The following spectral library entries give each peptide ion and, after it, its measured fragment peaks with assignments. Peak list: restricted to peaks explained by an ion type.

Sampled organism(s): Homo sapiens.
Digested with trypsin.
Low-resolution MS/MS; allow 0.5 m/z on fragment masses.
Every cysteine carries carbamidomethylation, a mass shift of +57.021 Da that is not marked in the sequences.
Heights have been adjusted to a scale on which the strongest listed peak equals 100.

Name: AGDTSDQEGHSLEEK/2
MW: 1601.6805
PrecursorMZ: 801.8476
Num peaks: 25
276.14 28 y2
518.33 30 y4
586.67 12 y10++
605.39 46 y5
606.40 16 y5 M+1
630.08 13 y11++
658.35 14 b7-NH3
680.52 100 y12++
729.01 31 b14++ or y13-H2O++
738.05 27 y13++
742.41 22 y6
766.53 34 y14++
793.07 96 parent-H2O++
928.57 27 y8
998.44 31 b10
1039.59 25 y9-NH3
1056.73 29 y9
1057.64 16 y9 M+1
1067.48 14 b11-H2O
1171.64 29 y10
1181.58 12 b12-NH3
1258.61 22 y11
1327.65 59 b13
1328.54 20 b13 M+1
1456.75 17 b14 or y13-H2O
Confidence in the match: confident, 99%

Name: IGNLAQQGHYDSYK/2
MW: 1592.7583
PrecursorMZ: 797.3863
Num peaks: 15
397.19 22 y3
512.28 19 y4
563.32 22 y9++
740.77 18 y13++
869.46 100 y7
919.49 38 b9
920.59 17 b9 M+1
1082.47 35 b10
1125.40 23 y9
1196.54 69 y10
1197.40 46 y10 M+1
1284.55 31 b12
1429.62 28 b13-H2O
1430.72 24 b13-H2O M+1
1447.76 19 b13
Confidence in the match: confident, 99%